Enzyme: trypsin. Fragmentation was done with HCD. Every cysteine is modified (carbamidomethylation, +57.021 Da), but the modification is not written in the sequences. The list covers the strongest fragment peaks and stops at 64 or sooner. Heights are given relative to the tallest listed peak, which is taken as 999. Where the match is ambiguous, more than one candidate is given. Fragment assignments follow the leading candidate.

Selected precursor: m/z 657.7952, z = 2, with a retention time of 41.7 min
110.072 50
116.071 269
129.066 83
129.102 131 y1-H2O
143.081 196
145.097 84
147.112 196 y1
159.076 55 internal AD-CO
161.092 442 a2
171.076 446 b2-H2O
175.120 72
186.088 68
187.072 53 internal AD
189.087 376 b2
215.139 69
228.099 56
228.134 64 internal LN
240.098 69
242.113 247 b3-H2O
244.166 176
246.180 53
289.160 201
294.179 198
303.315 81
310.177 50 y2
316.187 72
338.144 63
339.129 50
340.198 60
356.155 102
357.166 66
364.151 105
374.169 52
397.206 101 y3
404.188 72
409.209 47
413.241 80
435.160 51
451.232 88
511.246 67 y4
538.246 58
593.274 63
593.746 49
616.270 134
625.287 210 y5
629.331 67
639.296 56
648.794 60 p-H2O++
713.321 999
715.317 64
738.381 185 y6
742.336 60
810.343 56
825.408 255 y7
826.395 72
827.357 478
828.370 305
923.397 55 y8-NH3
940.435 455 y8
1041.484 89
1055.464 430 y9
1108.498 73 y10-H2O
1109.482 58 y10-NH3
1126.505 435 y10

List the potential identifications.
STADDSLNNSYK (0.99)